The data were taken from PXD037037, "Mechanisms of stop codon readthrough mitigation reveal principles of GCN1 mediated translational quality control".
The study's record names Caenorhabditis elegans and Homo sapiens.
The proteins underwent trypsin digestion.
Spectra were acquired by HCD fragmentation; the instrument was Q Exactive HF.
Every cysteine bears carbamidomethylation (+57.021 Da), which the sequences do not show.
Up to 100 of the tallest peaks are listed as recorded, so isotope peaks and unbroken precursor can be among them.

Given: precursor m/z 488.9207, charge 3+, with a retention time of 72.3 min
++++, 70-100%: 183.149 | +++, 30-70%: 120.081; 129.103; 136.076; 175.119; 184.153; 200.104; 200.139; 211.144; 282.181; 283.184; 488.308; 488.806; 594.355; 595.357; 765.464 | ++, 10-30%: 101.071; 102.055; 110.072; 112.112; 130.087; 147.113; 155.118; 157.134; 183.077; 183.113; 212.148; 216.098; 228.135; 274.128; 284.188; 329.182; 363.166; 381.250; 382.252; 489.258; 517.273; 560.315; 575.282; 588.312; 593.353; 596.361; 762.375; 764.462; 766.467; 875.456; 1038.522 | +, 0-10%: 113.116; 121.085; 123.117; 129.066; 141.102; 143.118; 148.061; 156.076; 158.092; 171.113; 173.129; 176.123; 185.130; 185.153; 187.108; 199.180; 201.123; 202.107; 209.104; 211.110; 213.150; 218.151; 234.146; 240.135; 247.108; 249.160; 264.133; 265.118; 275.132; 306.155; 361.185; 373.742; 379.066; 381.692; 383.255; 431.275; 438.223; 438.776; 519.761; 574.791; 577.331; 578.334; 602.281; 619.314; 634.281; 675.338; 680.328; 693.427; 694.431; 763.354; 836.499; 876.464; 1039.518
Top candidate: NLAQYLSDEQRK (prob. 99%)
Mods: none | Precursor mass error: +2.3 ppm | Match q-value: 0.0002 | From protein: Rootletin-like coiled-coil domain-containing protein (lfi-1, A0A5E4LWV7) | Neutral mass: 1463.740 Da | Order not fixed by the main ion series: N1-L2, A3-Q4, Q10-R11
Interpreted peaks:
101.071 → immonium Q
102.055 → immonium E
129.103 → y1-H2O+
130.087 → y1-NH3+
136.076 → immonium Y
147.113 → y1+
200.139 → a2+
211.110 → b2-NH3+
228.135 → b2+
381.692 → y6++
431.275 → y3+
519.761 → y8++
560.315 → y4+
574.791 → y9-H2O++
575.282 → y9-NH3++
619.314 → y10++
675.338 → y5+
762.375 → y6+
875.456 → y7+
876.464 → y7+ 13C
1038.522 → y8+
1039.518 → y8+ 13C